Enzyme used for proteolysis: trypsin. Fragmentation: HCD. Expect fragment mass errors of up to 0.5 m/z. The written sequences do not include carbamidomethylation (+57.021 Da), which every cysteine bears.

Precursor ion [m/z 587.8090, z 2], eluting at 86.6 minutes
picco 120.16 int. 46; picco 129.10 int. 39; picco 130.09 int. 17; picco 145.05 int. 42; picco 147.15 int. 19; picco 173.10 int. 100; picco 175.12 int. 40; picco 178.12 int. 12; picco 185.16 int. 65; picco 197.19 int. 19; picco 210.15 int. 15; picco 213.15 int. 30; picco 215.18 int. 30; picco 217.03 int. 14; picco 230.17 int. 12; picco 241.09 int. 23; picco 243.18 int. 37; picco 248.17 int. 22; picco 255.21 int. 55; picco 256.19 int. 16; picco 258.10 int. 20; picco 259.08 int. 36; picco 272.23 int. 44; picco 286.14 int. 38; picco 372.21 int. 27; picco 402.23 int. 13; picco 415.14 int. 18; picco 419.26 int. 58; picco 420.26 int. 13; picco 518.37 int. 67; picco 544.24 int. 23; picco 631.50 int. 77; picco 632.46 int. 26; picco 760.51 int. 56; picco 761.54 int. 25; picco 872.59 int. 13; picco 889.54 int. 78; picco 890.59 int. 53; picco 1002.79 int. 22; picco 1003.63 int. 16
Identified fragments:
ion	m/z
imm(F)	120.16
a_1	145.05
b_1	173.10
y_1	175.12
y_2-NH3	255.21
a_2	258.10
y_2	272.23
b_2	286.14
y_3-NH3	402.23
b_3	415.14
y_3	419.26
y_3 M+1	420.26
y_4	518.37
b_4	544.24
y_5	631.50
y_5 M+1	632.46
y_6	760.51
y_6 M+1	761.54
y_7-NH3	872.59
y_7	889.54
y_7 M+1	890.59
y_8	1002.79
y_8 M+1	1003.63
Best candidate: [Carbamyl]-EIEEIVFPR
Estimated confidence: highly likely, 90%
Precursor error: +0.4 ppm; Cleavages seen: 8 of 8